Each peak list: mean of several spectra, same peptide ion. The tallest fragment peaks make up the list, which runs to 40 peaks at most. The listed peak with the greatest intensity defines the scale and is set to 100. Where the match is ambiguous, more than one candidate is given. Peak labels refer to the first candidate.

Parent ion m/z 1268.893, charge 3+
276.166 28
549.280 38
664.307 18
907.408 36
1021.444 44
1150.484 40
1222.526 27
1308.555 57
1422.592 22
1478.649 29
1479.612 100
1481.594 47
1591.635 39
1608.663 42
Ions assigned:
* 276.166 = y2
* 549.280 = y4
* 664.307 = y5
* 907.408 = y7
* 1021.444 = y8
* 1150.484 = y9
* 1308.555 = y11
* 1422.592 = y12
* 1478.649 = b14
* 1479.612 = y13
Suggested sequence: GETQVTDQLTGYGQWEYQIQGNSAENENN[Deamidated]SWTR (confidence 85%)
Modified residues: deamidation on N29 | Molecular formula: C161H234N46O62 | Monoisotopic mass: 3803.6572 Da | Matched intensity: 73% | Backbone bonds with an ion: 10 of 32 | Protein match: Outer membrane porin C (ompC, P06996) | Location: 63-95 | Species: Escherichia coli | Order not shown by the fragments: G1-Q14, W15-Q20, S23-A24, E27-N28, S30-W31, T32-R33

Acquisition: The sample material stems from Escherichia coli. Fragmented by HCD.